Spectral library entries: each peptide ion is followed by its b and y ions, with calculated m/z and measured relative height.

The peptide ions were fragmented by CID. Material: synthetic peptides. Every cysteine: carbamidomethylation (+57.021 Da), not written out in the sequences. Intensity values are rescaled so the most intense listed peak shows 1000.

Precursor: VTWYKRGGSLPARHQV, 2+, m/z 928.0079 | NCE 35
* Mz 383.204 Int 40 y3
* Mz 539.305 Int 20 y4
* Mz 589.331 Int 10 y11(2+)
* Mz 707.395 Int 130 y6
* Mz 734.910 Int 30 y13(2+)
* Mz 736.910 Int 180 b13(2+)
* Mz 805.439 Int 150 b14(2+)
* Mz 820.479 Int 40 y7
* Mz 827.950 Int 20 y14(2+)
* Mz 834.462 Int 60 b6
* Mz 869.468 Int 250 b15(2+)
* Mz 878.474 Int 1000 y15(2+)
* Mz 891.484 Int 20 b7
* Mz 907.511 Int 40 y8
* Mz 948.505 Int 20 b8
* Mz 964.532 Int 50 y9
* Mz 1021.554 Int 180 y10
* Mz 1035.537 Int 30 b9
* Mz 1148.621 Int 80 b10
* Mz 1177.655 Int 30 y11
* Mz 1316.711 Int 10 b12
* Mz 1472.812 Int 10 b13

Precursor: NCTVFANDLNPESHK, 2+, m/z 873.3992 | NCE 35
* Mz 275.081 Int 60 b2
* Mz 284.172 Int 20 y2
* Mz 371.204 Int 70 y3
* Mz 376.129 Int 30 b3
* Mz 412.717 Int 10 y7(2+)
* Mz 470.230 Int 20 y8(2+)
* Mz 475.197 Int 50 b4
* Mz 500.246 Int 20 y4
* Mz 527.252 Int 20 y9(2+)
* Mz 562.770 Int 20 y10(2+)
* Mz 597.299 Int 590 y5
* Mz 622.265 Int 60 b5
* Mz 636.304 Int 50 y11(2+)
* Mz 685.839 Int 20 y12(2+)
* Mz 693.302 Int 120 b6
* Mz 711.342 Int 280 y6
* Mz 736.362 Int 90 y13(2+)
* Mz 800.346 Int 40 b14(2+)
* Mz 807.345 Int 70 b7
* Mz 816.378 Int 100 y14(2+)
* Mz 824.426 Int 710 y7
* Mz 922.372 Int 110 b8
* Mz 939.453 Int 210 y8
* Mz 1035.456 Int 140 b9
* Mz 1053.496 Int 390 y9
* Mz 1124.533 Int 440 y10
* Mz 1149.499 Int 190 b10
* Mz 1271.601 Int 1000 y11
* Mz 1370.670 Int 220 y12
* Mz 1375.595 Int 40 b12
* Mz 1462.627 Int 20 b13
* Mz 1471.718 Int 110 y13
* Mz 1599.686 Int 10 b14

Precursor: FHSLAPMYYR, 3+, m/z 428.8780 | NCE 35
* Mz 251.126 Int 80 y3(2+)
* Mz 278.648 Int 40 b5(2+)
* Mz 327.174 Int 400 b6(2+)
* Mz 338.182 Int 120 y2
* Mz 365.173 Int 1000 y5(2+)
* Mz 392.694 Int 250 b7(2+)
* Mz 400.692 Int 50 y6(2+)
* Mz 474.226 Int 160 b8(2+)
* Mz 485.251 Int 20 b4
* Mz 501.246 Int 490 y3
* Mz 556.288 Int 580 b5
* Mz 632.286 Int 120 y4
* Mz 653.341 Int 50 b6
* Mz 729.339 Int 70 y5
* Mz 784.381 Int 40 b7